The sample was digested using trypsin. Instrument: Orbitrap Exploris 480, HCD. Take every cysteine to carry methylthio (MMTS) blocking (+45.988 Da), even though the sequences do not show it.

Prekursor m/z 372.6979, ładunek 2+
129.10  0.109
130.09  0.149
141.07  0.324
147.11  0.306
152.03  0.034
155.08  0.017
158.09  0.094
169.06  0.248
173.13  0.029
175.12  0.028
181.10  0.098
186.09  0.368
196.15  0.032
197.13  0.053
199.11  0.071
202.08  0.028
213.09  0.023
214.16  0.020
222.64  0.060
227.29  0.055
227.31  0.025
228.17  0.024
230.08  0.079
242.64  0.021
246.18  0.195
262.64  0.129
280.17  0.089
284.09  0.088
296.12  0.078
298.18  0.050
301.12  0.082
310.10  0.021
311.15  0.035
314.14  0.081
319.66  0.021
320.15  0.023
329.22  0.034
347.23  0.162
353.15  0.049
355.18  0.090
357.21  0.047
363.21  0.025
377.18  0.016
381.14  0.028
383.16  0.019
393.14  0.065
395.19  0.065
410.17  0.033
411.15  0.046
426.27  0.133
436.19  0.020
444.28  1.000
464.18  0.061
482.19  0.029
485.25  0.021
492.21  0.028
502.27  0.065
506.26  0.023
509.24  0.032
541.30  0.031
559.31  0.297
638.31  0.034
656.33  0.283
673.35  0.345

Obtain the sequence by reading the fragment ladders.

Neutral mass 743.381 Da (precursor m/z 372.6979, 2+).

y series from the C-terminal end, starting value H2O + H+ (19.018):
y1 147.11: +128.09 = K
y2 246.18: +99.07 = V
y3 347.23: +101.05 = T
y4 444.28: +97.05 = P
y5 559.31: +115.03 = D
y6 673.35: +114.04 = N
Difference between MH+ and the last y ion: 71.04 = A

b-ion ladder, read starting at the N-terminus, from a single proton (1.007):
b2 186.09: +185.08 = possibly A + N, or G + Q
b3 301.12: +115.03 = D

Spectrum assigned to ANDPTVK (calc. 743.381 Da).

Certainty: near certain
What each peak is: {"444.28": "y4", "186.09": "b2", "673.35": "y6", "147.11": "y1", "559.31": "y5", "656.33": "y6-NH3", "169.06": "b2-NH3", "246.18": "y2", "347.23": "y3", "130.09": "y1-NH3", "426.27": "y4-H2O", "129.10": "y1-H2O", "181.10": "internal-PT-H2O", "158.09": "a2", "280.17": "internal-PTV-H2O", "284.09": "b3-NH3", "301.12": "b3", "314.14": "internal-DPT", "230.08": "internal-ND", "296.12": "internal-DPT-H2O", "199.11": "internal-PT", "222.64": "y4++", "298.18": "internal-PTV", "329.22": "y3-H2O", "541.30": "y5-H2O", "482.19": "b5-NH3", "202.08": "internal-ND-CO", "381.14": "b4-NH3", "228.17": "y2-H2O", "213.09": "internal-DP"}